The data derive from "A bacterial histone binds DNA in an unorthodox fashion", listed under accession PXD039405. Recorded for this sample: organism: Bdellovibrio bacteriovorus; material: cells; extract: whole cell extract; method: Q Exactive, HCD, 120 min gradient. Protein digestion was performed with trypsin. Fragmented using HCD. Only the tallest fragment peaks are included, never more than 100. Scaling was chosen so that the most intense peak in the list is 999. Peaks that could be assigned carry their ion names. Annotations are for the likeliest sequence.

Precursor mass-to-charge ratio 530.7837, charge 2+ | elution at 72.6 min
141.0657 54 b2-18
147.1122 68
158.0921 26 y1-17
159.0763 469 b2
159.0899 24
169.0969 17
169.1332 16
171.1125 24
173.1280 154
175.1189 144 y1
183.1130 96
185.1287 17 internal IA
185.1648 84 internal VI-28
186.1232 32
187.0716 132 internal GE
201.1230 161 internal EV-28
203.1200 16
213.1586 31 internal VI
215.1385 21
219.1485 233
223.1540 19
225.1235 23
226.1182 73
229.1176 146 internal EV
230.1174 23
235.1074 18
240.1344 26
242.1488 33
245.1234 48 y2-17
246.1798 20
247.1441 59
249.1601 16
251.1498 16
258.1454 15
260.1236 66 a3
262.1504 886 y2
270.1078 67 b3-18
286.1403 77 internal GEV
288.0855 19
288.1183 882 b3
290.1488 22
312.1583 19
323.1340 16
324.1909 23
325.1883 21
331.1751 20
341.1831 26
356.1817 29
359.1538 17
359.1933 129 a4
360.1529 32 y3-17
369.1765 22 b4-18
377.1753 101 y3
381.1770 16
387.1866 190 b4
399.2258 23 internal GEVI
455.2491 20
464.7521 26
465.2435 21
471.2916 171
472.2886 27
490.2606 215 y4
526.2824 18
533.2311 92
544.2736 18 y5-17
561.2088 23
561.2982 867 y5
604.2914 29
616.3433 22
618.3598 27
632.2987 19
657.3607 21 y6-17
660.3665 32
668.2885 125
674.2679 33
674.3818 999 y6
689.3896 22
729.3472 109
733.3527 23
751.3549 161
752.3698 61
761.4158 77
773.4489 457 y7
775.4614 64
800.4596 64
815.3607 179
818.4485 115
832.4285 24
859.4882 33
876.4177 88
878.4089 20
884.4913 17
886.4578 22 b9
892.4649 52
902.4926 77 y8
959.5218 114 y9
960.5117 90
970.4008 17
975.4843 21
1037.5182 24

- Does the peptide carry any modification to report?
  No, none.

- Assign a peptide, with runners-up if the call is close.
  1. TGEVIALDSR (99%)

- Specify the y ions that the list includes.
  y1, y2, y3, y4, y5, y6, y7, y8 and y9.

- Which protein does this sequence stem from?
  Flagellar assembly protein T C-terminal domain-containing protein (B9G79_08755, A0A1Z3N871, Bdellovibrio bacteriovorus), residues 80 to 89.

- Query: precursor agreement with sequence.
  The calculated m/z comes out at 530.7853, for an error of -3.0 ppm.

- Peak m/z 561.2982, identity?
  The peak at m/z 561.2982 is the ion y5, which here means the last 5 residues (ALDSR), charge 1+.